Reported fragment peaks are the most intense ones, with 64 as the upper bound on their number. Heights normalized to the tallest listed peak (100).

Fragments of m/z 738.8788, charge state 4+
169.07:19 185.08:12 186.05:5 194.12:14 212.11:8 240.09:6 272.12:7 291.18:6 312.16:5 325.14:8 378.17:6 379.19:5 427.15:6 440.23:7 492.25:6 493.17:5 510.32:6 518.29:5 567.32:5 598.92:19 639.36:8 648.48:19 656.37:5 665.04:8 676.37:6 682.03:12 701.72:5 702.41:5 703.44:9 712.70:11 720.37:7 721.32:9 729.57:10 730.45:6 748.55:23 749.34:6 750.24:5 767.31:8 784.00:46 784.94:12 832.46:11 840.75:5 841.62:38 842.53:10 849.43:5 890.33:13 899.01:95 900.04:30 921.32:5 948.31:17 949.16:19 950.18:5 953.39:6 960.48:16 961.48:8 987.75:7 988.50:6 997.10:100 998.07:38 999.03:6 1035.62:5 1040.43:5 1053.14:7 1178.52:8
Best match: GK(+8)PNIGQEQPVDDAAEVPQR(+10)EPEK(+8)ER(+10)
Reliability: 0.99
Chemical formula: C98[13C]24H198N26[15N]12O45
Theoretical neutral mass: 2951.4823 Da
Share of listed intensity explained: 56%
Bonds covered: 15 of 25
Protein: Protein OS-9 (OS9, Q13438)
Protein's organism: Homo sapiens
Measured neutral mass: 2951.486 Da
Interpreted peaks: 185.08 (y_1), 194.12 (b_2), 291.18 (b_3), 518.29 (b_5), 598.92 (y_9++), 648.48 (y_10++), 665.04 (y_17+++), 676.37 (y_5), 703.44 (b_7), 720.37 (b_14-H2O++), 729.57 (b_14++), 748.55 (y_12++), 784.00 (y_13++), 832.46 (b_8), 841.62 (y_14++), 899.01 (y_15++), 948.31 (y_16++), 960.48 (b_9), 961.48 (b_9 iso1), 997.10 (y_17++), 1040.43 (b_10-NH3)

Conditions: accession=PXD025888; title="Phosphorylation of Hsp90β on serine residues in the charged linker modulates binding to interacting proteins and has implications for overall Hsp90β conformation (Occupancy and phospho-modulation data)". The sample derives from Homo sapiens. The mass spectrometer was Orbitrap Fusion. Expect fragment mass errors of up to 0.5 m/z.